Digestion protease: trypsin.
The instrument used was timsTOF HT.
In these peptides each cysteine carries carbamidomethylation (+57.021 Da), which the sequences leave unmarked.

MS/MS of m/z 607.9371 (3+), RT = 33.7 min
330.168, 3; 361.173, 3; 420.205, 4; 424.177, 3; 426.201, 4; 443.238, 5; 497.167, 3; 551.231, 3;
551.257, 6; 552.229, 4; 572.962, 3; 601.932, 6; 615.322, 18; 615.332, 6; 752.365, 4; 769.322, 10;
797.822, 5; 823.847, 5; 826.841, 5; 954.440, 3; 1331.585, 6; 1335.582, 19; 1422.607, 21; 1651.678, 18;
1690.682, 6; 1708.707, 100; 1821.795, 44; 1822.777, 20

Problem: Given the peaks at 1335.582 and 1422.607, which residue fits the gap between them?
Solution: gap=87.025; residue=serine (S); residue mass=87.032

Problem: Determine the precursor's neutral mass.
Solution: Using (m/z − 1.00728) × 3, the mass is 1820.789 Da.

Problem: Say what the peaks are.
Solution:
420.205	y8^2+
443.238	y4-H2O
497.167	internal SM[Oxidation]FD
551.231	y16^3+
551.257	y10^2+
601.932	prec-H2O^3+
615.322	y6
769.322	y14^2+
954.440	y9
1335.582	y12
1422.607	y13
1651.678	y16
1690.682	y17-H2O
1708.707	y17
1821.795	prec

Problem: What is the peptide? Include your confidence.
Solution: LGGGDSSM[Oxidation]FDSHPGSQAR [99%]